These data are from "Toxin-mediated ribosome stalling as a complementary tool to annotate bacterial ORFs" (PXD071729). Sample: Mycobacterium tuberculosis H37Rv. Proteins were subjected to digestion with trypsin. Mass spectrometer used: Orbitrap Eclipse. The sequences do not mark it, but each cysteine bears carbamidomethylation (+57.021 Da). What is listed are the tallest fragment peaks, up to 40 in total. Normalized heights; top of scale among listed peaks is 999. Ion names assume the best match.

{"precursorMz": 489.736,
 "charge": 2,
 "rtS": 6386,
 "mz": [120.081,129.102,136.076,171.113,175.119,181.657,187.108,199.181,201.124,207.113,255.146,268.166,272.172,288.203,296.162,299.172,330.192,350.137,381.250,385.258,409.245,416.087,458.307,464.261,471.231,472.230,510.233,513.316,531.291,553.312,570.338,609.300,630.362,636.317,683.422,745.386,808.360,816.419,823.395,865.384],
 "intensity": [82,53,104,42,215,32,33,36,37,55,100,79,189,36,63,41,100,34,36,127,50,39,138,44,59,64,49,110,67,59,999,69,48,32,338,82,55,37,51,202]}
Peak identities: y1 +R at 175.119, y4 +AFA at 464.261, y6 +GD at 636.317, y8 +GD at 808.360, y9 +G at 865.384, b2 +IG at 171.113, immonium F at 120.081
Best match: IGGDGDAFAR, 99%
Molecular formula: C41H63N13O15
Matched intensity: 16%
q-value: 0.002
Protein: Probable 6-phosphogluconate dehydrogenase,decarboxylating Gnd2 (gnd2, O06574)
Protein positions: 136-145
Neutral mass: 977.457 Da
Termini: one end was not made by the enzyme
Residues the ladder does not order: G3-D4, G5-D6, A7-A9